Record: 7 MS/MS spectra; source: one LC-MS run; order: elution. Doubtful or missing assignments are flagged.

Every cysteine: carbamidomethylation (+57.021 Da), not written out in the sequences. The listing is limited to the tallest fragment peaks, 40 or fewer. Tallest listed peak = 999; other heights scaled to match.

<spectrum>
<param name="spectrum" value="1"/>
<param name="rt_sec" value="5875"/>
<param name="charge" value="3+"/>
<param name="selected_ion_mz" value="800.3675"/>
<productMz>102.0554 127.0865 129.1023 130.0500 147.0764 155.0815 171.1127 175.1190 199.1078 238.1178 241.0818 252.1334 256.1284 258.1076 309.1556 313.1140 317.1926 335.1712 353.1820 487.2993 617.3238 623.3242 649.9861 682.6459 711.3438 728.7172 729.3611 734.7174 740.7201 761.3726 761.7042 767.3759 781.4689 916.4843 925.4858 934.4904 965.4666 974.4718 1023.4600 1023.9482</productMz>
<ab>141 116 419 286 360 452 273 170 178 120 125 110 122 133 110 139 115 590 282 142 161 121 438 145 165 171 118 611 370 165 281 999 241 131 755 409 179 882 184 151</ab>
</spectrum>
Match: PGPTPSGTNVGSSGRS(ph)PS(ph)KAVAAR via the M+1 peak [0.65]; else PGPTPSGTNVGSS(ph)GRSPS(ph)KAVAAR via the M+1 peak [0.05]; else PGPTPSGTNVGS(ph)SGRSPS(ph)KAVAAR via the M+1 peak [0.05]
Too few site-determining ions to place the modification firmly.
What each peak is under the best match: 767.3759 = precursor-H3PO4+++, 974.4718 = y20-H3PO4++, 335.1712 = b4-H2O, 155.0815 = b2, 353.1820 = b4, 171.1127 = internal AV, 781.4689 = y8-H3PO4, 1023.4600 = y20++, 965.4666 = b11, 199.1078 = internal PT, 175.1190 = y1, 711.3438 = b16-H3PO4++, 487.2993 = y5, 256.1284 = internal GPT, 238.1178 = internal GPT-H2O, 127.0865 = a2, 317.1926 = y3, 252.1334 = b3

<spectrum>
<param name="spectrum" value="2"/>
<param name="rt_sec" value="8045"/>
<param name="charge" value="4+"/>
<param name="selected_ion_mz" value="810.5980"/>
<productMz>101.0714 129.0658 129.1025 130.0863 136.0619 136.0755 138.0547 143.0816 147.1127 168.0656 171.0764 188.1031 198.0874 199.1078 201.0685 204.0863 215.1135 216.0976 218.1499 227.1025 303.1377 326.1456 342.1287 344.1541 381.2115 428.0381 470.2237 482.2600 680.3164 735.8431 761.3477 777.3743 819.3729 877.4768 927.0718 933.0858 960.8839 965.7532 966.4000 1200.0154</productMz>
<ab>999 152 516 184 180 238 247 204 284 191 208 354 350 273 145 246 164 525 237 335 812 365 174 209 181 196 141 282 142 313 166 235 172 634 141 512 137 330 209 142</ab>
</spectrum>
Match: NTQPEDGVEMDTRQS(ph)PHDEDPQAVTYAK via the M+1 peak [0.75]; else NTQPEDGVEMDT(ph)RQSPHDEDPQAVTYAK via the M+1 peak [0.15]
Too few site-determining ions to place the modification firmly.
What each peak is under the best match: 101.0714 = imm Q, 877.4768 = y8, 216.0976 = b2, 129.1025 = y1-H2O, 326.1456 = b3-H2O, 188.1031 = a2, 198.0874 = b2-H2O, 735.8431 = y13++, 147.1127 = y1, 482.2600 = y4, 136.0755 = imm Y, 218.1499 = y2, 344.1541 = b3, 130.0863 = y1-NH3, 381.2115 = y3, 342.1287 = internal PED

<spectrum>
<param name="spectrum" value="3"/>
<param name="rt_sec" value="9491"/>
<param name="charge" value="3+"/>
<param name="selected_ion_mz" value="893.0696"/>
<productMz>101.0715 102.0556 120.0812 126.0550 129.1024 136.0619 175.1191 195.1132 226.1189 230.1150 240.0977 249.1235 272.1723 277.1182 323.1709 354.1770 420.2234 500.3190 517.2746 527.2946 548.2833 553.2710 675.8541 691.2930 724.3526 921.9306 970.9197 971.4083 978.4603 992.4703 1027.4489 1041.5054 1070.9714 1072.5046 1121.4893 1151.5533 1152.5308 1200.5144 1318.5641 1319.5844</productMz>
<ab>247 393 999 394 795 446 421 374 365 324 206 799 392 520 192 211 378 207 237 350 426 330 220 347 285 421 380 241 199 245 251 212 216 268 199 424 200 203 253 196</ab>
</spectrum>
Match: FEGTTSLGEVRTPSQLS(ph)DNNCRQ via the M+1 peak [0.45]; else FEGTTSLGEVRT(ph)PSQLSDNNCRQ via the M+1 peak [0.40]; else FEGTTSLGEVRTPS(ph)QLSDNNCRQ via the M+1 peak [0.05]
Too few site-determining ions to place the modification firmly.
What each peak is under the best match: 120.0812 = imm F, 249.1235 = a2, 277.1182 = b2, 1151.5533 = y21-H3PO4++, 921.9306 = y16-H3PO4++, 102.0556 = imm E, 970.9197 = y16++, 691.2930 = y5, 1072.5046 = y19-H3PO4++, 1027.4489 = y17++, 101.0715 = imm Q, 1070.9714 = y18++, 1200.5144 = y21++, 978.4603 = y17-H3PO4++, 1121.4893 = y19++

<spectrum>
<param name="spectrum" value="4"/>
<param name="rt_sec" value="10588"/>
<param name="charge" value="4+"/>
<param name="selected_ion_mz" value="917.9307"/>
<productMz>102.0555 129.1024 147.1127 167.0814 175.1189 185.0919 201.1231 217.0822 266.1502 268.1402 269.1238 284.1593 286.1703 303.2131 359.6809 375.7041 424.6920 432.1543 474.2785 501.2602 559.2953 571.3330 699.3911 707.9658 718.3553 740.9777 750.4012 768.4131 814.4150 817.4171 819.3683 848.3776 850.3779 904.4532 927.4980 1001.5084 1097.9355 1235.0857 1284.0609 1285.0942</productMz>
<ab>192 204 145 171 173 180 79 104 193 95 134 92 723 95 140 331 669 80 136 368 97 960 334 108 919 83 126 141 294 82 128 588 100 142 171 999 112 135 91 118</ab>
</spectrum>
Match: RRVS(ph)GPDPKPGSNCS(ph)PAQSVLSEVPSVPTNGMAK via the M+2 peak [0.35]; else RRVS(ph)GPDPKPGS(ph)NCSPAQSVLSEVPSVPTNGMAK via the M+2 peak [0.10]; else RRVS(ph)GPDPKPGSNCSPAQS(ph)VLSEVPSVPTNGMAK via the M+2 peak [0.10]
Too few site-determining ions to place the modification firmly.
What each peak is under the best match: 1001.5084 = y10, 718.3553 = y7, 424.6920 = b7++, 848.3776 = b7, 501.2602 = y10++, 375.7041 = b7-H3PO4++, 129.1024 = y1-H2O, 266.1502 = internal VPS-H2O, 102.0555 = imm E, 185.0919 = internal PS, 167.0814 = internal PS-H2O, 147.1127 = y1, 904.4532 = y9, 359.6809 = y7++, 750.4012 = b7-H3PO4, 217.0822 = internal SE, 284.1593 = internal VPS, 1284.0609 = b23++, 817.4171 = y8, 201.1231 = y2-NH3

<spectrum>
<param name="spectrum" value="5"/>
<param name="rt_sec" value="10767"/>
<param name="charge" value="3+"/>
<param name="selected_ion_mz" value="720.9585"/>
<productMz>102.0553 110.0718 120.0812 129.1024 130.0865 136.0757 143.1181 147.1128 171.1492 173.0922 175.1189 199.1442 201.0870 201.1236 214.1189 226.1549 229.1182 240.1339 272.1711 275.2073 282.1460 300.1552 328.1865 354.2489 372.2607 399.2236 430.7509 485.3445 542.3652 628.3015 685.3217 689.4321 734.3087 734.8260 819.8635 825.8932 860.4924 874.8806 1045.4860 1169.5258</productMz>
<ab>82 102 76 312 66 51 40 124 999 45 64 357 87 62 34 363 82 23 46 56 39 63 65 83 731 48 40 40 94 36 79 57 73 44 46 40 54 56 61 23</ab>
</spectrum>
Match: VVEAVNS(ph)DS(ph)DS(ph)EFGIPKK [0.90]
PTMs: phosphorylation on S7, phosphorylation on S9 and phosphorylation on S11
What each peak is: 171.1492 = a2, 372.2607 = y3, 226.1549 = internal PK, 199.1442 = b2, 129.1024 = y1-H2O, 147.1128 = y1, 542.3652 = y5, 201.0870 = internal EA, 354.2489 = y3-H2O, 102.0553 = imm E, 229.1182 = internal VE, 120.0812 = imm F, 130.0865 = y1-NH3, 328.1865 = b3, 300.1552 = internal VEA, 201.1236 = internal VE-CO, 689.4321 = y6, 275.2073 = y2, 399.2236 = b4, 173.0922 = internal EA-CO, 485.3445 = y4, 282.1460 = internal VEA-H2O, 214.1189 = internal VN, 1169.5258 = y10-H3PO4

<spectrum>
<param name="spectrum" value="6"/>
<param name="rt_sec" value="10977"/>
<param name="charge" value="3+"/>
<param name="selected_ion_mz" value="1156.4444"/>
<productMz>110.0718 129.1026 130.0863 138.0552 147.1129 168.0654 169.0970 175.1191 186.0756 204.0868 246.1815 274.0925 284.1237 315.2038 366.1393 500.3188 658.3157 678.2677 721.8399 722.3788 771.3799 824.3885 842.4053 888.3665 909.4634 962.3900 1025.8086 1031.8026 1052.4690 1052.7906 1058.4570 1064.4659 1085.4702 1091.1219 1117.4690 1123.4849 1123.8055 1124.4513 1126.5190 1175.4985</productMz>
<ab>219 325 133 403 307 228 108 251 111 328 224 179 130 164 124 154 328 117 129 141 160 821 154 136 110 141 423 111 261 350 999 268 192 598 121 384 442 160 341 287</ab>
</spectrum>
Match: LASDDRPS(ph)PPRGLVAAYS(ph)GES(ph)DS(ph)EEEQER [0.35]; else LASDDRPS(ph)PPRGLVAAY(ph)SGES(ph)DS(ph)EEEQER [0.25]; else LASDDRPS(ph)PPRGLVAAY(ph)S(ph)GESDS(ph)EEEQER [0.25]
Too few site-determining ions to place the modification firmly.
What each peak is under the best match: 824.3885 = b8-H3PO4, 658.3157 = b6, 175.1191 = y1, 771.3799 = b14++, 842.4053 = b16++, 722.3788 = b14-H3PO4++, 888.3665 = y7-H3PO4, 721.8399 = b13++

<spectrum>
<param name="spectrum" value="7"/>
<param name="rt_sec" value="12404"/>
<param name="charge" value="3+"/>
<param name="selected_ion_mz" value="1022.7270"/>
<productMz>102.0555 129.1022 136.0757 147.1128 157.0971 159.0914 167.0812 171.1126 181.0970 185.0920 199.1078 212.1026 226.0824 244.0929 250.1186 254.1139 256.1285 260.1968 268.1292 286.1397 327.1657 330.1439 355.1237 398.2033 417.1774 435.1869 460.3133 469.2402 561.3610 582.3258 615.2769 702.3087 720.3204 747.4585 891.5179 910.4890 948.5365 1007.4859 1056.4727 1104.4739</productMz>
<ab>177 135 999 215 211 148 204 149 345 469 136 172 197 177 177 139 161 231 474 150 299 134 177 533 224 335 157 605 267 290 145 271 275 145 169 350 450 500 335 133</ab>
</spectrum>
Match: ENEEGDTGNWYS(ph)S(ph)DEDEGGSSVTSILK via the M+1 peak [0.30]; else ENEEGDT(ph)GNWYS(ph)SDEDEGGSSVTSILK via the M+1 peak [0.20]; else ENEEGDT(ph)GNWYSS(ph)DEDEGGSSVTSILK via the M+1 peak [0.15]; else ENEEGDTGNWY(ph)S(ph)SDEDEGGSSVTSILK via the M+1 peak [0.10]
Too few site-determining ions to place the modification firmly.
What each peak is under the best match: 136.0757 = imm Y, 948.5365 = y10, 561.3610 = y5, 260.1968 = y2, 147.1128 = y1, 226.0824 = b2-H2O, 102.0555 = a1, 244.0929 = b2, 355.1237 = b3-H2O, 891.5179 = y9, 460.3133 = y4, 159.0914 = imm W, 747.4585 = y7, 129.1022 = y1-H2O

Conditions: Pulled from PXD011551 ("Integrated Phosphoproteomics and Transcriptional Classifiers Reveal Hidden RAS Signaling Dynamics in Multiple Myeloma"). This one is from Homo sapiens. Cells lysed in guanidine HCl, trypsin digested, desalted on C18, phosphopeptides enriched by Fe3+-IMAC; nanoLC 3.5 h gradient on C18, Q Exactive Plus, data-dependent HCD, label-free. The digest was prepared with trypsin. The measurements used Q Exactive Plus as the mass spectrometer and HCD for fragmentation.